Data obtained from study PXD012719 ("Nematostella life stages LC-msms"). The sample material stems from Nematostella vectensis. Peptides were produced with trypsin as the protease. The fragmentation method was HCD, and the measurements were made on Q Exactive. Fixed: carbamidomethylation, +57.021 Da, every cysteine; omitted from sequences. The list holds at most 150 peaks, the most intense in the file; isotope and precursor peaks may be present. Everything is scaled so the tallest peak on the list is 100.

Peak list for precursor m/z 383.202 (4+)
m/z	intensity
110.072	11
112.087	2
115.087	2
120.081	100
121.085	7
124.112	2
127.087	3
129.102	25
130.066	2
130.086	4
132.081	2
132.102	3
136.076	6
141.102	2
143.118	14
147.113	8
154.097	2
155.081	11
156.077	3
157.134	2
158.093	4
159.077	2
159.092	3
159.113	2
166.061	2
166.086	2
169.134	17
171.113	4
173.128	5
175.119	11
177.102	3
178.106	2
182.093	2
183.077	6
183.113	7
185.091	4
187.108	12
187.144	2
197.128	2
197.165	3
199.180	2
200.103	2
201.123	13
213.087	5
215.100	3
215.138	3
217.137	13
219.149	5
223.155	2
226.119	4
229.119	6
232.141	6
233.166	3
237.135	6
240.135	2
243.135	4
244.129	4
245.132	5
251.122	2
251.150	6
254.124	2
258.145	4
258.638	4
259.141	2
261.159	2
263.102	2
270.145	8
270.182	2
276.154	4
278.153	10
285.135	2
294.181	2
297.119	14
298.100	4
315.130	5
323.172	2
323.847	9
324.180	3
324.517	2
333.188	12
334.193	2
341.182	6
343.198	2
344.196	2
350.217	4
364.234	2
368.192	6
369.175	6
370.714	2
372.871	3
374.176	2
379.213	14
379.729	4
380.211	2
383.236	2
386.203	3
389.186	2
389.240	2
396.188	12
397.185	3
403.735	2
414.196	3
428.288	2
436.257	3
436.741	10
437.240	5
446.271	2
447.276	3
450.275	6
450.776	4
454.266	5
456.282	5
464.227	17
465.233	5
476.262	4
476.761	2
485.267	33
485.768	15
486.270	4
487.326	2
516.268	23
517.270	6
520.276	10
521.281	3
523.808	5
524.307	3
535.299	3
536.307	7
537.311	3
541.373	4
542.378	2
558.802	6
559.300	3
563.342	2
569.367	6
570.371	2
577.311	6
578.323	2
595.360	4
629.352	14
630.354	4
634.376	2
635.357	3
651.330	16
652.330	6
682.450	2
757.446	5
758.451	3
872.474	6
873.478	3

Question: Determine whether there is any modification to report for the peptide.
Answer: The answer is no.

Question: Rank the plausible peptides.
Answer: QADVFPDKLHFGR (confidence 99%)

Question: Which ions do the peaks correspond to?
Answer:
y1+	175.12
y2+	232.14
y3+	379.21
y4+	516.27
y4++	258.64
y5+	629.35
y6+	757.45
y7+	872.47
y7++	436.74
y8++	485.27
y8+++	323.85
y9++	558.80
y9+++	372.87
b2+	200.10
b3+	315.13
b4+	414.20
y1-NH3+	158.09
y6-NH3++	370.71
y8-H2O++	476.26
b2-H2O+	182.09
b2-NH3+	183.08
b3-H2O+	297.12
b3-NH3+	298.10
b4-H2O+	396.19
a4+	386.20
internal PD-CO	185.09
internal PD	213.09
internal LH-CO	223.16
internal DK	244.13
internal LH	251.15
internal HF	285.14
internal PDK	341.18
internal VFP	344.20
internal PDKL	454.27
imm H	110.07
imm R-NH3	112.09
imm F	120.08
imm F M+1	121.09
y4++ M+1	259.14
y8+++ M+1	324.18
y8+++ M+2	324.52
y7++ M+1	437.24
y8-H2O++ M+1	476.76
y8++ M+1	485.77
y8++ M+2	486.27
y4+ M+1	517.27
y9++ M+1	559.30
y5+ M+1	630.35
y6+ M+1	758.45
y7+ M+1	873.48

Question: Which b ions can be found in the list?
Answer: b2, b3 and b4.

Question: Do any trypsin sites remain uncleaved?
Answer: It contains 1, located after K8.